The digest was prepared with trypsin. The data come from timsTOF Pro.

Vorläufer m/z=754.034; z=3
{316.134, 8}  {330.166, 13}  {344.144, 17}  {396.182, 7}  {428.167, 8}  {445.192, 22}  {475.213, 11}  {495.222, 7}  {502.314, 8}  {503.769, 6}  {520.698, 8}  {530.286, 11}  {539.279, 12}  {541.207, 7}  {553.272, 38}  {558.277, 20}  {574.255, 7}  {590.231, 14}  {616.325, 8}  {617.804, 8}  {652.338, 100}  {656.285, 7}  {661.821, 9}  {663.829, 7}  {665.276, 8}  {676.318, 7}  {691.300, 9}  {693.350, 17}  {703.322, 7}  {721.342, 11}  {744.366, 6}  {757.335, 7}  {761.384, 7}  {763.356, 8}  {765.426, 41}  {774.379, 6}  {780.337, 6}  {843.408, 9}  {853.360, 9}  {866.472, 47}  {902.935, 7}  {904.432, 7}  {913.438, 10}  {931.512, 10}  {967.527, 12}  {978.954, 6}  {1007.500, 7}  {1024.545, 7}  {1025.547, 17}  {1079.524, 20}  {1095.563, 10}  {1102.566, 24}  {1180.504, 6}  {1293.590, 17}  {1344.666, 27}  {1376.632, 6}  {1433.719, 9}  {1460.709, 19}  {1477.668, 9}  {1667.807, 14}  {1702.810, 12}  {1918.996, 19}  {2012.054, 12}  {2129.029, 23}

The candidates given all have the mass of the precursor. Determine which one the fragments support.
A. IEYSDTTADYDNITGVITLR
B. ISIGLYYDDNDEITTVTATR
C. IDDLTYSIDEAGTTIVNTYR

C, i.e. IDDLTYSIDEAGTTIVNTYR. Looking at matched b and y ions, we get 0 for A, 0 for B and 12 for C.

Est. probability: 98%
Peaks accounted for:
y5 652.338
y7 866.472
y6 765.426
y4 553.272
y19-H2O 2129.029
int(DDLT) 445.192
b5 558.277
a6 693.350
b3 344.144
b12 1293.590
int(DLT) 330.166
y10-H2O++ 539.279
y15 1702.810
y8 967.527
b6 721.342
y10 1095.563
b14-H2O 1477.668
y12-NH3++ 661.821
y15-NH3++ 843.408
y9-NH3 1007.500
b6-H2O 703.322
y9 1024.545
y14-H2O++ 761.384
y9-H2O++ 503.769
b13-H2O 1376.632